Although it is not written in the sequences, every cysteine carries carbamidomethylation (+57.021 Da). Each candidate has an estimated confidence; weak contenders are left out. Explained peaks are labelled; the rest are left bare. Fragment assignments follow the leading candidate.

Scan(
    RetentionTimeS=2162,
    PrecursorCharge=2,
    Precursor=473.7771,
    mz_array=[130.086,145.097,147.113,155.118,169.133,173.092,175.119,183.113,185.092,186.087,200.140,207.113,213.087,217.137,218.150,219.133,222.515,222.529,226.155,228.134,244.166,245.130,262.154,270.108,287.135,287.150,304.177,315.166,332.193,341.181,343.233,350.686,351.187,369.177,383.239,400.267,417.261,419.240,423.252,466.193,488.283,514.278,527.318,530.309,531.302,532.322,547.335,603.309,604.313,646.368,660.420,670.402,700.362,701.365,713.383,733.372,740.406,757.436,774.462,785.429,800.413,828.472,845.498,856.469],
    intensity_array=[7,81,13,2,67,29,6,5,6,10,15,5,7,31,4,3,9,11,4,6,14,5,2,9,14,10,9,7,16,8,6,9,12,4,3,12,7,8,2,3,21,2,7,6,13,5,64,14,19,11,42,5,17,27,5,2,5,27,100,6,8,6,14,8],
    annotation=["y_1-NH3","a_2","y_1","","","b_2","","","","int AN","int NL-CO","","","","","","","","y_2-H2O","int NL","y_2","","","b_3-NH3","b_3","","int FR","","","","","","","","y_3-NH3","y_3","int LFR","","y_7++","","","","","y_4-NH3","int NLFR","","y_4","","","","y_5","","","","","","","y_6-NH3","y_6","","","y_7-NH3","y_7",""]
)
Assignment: TANLFRPK (confidence 99%)
Molecular formula: C43H71N13O11
Calculated mass: 945.5396 Da
Error: +0.0 ppm
Protein: Serine hydroxymethyltransferase (KK1_017457, A0A151T787)
Protein's organism: Cajanus cajan
Apparently also in the isolation window: IMPDGVNAK (2+, m/z 472.75): 218.150 -> y_2; 245.130 -> b_2; 332.193 -> y_3; 488.283 -> y_5; 603.309 -> y_6; 700.362 -> y_7

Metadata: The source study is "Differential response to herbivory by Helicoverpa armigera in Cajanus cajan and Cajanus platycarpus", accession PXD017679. Sample: Cajanus cajan. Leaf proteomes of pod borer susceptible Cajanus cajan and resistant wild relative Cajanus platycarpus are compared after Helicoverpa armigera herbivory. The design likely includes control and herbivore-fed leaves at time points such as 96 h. Experimental condition: material: leaf. enzyme=trypsin. Note that the instrument was Q Exactive HF.